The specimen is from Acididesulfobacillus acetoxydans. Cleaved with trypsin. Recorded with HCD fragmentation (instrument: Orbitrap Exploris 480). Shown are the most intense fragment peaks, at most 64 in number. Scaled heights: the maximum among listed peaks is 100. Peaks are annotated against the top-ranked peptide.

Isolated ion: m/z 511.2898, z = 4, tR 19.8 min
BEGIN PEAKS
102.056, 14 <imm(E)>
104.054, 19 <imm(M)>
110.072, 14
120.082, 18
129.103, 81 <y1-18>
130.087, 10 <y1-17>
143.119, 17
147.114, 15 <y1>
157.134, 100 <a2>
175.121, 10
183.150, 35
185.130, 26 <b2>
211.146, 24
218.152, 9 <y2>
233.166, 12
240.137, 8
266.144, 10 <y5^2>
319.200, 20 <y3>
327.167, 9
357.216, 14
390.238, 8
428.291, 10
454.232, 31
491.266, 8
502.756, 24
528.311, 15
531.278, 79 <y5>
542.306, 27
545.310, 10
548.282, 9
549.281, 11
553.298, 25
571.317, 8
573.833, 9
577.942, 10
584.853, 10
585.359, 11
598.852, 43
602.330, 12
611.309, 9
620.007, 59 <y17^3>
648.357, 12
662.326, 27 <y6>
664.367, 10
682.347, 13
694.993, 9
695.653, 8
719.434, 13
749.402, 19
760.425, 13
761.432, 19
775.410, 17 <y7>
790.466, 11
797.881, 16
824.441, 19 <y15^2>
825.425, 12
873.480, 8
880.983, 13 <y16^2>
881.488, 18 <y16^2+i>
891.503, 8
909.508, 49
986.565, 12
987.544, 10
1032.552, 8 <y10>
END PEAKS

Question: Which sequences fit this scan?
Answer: {"ALPLEEKTKSGIIMPDTAK": "firm"}

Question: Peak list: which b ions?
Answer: b2.

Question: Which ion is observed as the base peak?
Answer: m/z 157.134 = a2; the first 2 residues (AL), charge 1+, minus CO.

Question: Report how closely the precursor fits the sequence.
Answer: Theoretical m/z = 511.2855, thus error = +8.4 ppm.